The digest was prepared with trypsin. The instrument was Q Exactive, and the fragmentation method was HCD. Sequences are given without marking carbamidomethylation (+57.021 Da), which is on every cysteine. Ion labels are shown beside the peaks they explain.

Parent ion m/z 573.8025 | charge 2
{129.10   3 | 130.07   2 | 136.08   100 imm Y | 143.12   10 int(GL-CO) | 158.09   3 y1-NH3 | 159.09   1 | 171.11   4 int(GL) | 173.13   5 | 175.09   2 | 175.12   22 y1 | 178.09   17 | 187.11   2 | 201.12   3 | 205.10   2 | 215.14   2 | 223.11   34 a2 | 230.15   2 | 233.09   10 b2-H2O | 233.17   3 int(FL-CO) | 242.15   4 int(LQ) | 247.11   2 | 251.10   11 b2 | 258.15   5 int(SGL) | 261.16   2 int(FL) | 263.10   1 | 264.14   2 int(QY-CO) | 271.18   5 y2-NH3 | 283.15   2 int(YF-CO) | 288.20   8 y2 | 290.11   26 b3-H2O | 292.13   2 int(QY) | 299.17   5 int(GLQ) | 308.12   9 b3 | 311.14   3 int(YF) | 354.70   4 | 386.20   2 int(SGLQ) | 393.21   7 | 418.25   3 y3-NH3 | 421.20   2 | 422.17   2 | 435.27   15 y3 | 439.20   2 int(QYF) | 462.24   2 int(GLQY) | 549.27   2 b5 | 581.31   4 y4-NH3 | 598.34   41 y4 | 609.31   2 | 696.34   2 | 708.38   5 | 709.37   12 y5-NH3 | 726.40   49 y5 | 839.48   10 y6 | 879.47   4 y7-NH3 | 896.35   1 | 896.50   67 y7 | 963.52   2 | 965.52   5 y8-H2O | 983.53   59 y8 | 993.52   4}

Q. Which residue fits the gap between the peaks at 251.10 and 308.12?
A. Between the peaks lies a gap of 57.02, matching glycine (G), for which the residue mass is 57.02.

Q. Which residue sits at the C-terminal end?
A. Arginine (R)

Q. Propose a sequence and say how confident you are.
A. YSGLQYFLR
Confidence: 0.99

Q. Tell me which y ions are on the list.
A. y1, y2, y3, y4, y5, y6, y7 and y8.